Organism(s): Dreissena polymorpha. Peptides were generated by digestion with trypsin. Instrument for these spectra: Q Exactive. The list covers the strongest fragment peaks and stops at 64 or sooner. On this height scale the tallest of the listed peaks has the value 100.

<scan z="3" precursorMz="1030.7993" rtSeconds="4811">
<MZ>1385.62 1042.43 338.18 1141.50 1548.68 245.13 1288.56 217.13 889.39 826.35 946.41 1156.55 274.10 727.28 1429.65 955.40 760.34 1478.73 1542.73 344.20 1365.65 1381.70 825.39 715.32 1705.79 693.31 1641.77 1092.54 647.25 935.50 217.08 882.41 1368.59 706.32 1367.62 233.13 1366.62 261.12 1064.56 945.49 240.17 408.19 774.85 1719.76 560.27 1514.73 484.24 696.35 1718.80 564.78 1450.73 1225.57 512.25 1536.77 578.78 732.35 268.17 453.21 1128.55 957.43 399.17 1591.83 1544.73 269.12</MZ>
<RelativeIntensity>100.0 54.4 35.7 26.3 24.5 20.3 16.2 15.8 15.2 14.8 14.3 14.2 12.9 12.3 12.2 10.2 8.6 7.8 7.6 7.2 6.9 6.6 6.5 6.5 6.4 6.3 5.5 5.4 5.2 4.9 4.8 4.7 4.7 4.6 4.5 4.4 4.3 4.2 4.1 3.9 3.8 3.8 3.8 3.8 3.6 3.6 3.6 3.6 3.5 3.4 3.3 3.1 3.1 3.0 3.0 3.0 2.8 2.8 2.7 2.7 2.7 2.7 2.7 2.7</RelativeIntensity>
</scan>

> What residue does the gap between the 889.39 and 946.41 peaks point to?
Observed 57.02, residue mass 57.02, matched to glycine (G).

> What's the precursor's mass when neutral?
Multiplying (m/z − 1.00728) by 3 gives a neutral mass of 3089.376 Da.

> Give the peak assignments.
y2 = 338.18, y3 = 453.21, y5 = 727.28, y6 = 826.35, y7 = 955.40, y8 = 1042.43, y9 = 1141.50, y10 = 1288.56, y11 = 1385.62, y11(2+) = 693.31, y12 = 1548.68, y12(2+) = 774.85, y14 = 1718.80, b6 = 647.25, b7 = 760.34, b8 = 889.39, b9 = 946.41, b11 = 1156.55, b11(2+) = 578.78, b14 = 1429.65, b14(2+) = 715.32, b15 = 1542.73, b16 = 1705.79, y11-H2O = 1367.62, y11-NH3 = 1368.59, b7-CH4SO = 696.35, b8-CH4SO = 825.39, b9-CH4SO = 882.41, b11-CH4SO = 1092.54, b12-H2O = 1225.57, b14-CH4SO = 1365.65, b14-H2O(2+) = 706.32, b15-CH4SO = 1478.73, a7 = 732.35, a11 = 1128.55, a15 = 1514.73, internal SE = 217.08, internal PF-CO = 217.13, internal YP-CO = 233.13, internal PF = 245.13, internal YP = 261.12, internal GPI = 268.17, internal SEG = 274.10, internal PFV = 344.20, internal YPF = 408.19, internal PISEG = 484.24, internal PFVSE = 560.27

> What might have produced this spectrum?
TM[Oxidation]HGGFLEGPISEGIYPFVSEVNC[Carbamidomethyl]DYR, confident, 99%

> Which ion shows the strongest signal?
The ion observed at m/z 1385.62 is y11. It represents the last 11 residues (PFVSEVNCDYR), charge 1+.

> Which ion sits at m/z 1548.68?
What appears at m/z 1548.68 is y12, namely the last 12 residues (YPFVSEVNCDYR), charge 1+.